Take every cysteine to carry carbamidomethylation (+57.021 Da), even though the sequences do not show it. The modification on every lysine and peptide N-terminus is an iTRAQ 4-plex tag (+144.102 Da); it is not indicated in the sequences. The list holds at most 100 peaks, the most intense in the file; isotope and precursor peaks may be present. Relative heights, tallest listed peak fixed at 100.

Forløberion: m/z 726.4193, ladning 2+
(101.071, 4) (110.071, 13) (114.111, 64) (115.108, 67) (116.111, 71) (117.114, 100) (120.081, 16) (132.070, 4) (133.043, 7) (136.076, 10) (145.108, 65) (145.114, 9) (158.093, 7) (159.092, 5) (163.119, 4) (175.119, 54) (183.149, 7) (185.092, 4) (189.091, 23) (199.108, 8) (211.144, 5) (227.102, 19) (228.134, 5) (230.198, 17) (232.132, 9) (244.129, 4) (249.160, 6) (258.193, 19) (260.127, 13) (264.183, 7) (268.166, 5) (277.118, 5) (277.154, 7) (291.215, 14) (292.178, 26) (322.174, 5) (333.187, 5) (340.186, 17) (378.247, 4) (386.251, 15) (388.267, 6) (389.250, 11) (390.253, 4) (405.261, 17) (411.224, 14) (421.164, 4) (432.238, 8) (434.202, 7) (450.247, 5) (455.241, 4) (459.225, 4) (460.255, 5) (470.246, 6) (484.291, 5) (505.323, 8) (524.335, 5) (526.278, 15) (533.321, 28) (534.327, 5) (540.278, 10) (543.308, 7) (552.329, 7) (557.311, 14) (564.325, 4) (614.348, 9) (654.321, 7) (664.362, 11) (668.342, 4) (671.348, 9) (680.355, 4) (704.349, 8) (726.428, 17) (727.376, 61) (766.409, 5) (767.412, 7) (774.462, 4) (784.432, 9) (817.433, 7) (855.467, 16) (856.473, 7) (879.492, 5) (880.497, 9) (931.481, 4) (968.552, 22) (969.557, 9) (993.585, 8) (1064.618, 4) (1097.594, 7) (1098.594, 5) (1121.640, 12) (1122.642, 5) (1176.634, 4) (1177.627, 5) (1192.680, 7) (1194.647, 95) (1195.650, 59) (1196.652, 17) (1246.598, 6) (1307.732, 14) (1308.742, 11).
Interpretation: IPELAINPLGDR
Estimated confidence: 99%
Mods: only the fixed ones
Theoretical neutral mass: 1450.8266 Da
Error: -1.7 ppm
Matched intensity: 55%
Bonds covered: 8 of 11
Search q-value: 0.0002
Protein: Calcineurin B homologous protein 1 (Chp1, P61022)
Precursor neutral mass: 1450.824 Da
Residues whose order the peaks leave open: N7-P8, L9-D11
Matched peaks:
reporter ion 117.11
y11 1194.65
reporter ion 116.11
reporter ion 115.11
intact tag 145.11
reporter ion 114.11
y11 iso1 1195.65
y1 175.12
y9 968.55
b1 258.19
y11 iso2 1196.65
a1 230.20
internal-PEL 340.19
y8 855.47
internal-PELA 411.22
y5-NH3 540.28
y9 iso1 969.56
y6 671.35
y7 784.43
y1-NH3 158.09
y6-NH3 654.32
y7-NH3 767.41
y10 1097.59
y8 iso1 856.47
internal-PLG 268.17
internal-PEL-H2O 322.17
b3 484.29
y10 iso1 1098.59
y11-NH3 1177.63
y4 460.26
y11-H2O 1176.63

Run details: Sample: Mus musculus. Conditions of this sample: material: sperm; itraq mix: Cmtm4 knockout and wild type. Protein cleavage by trypsin. Spectra were acquired on Q Exactive.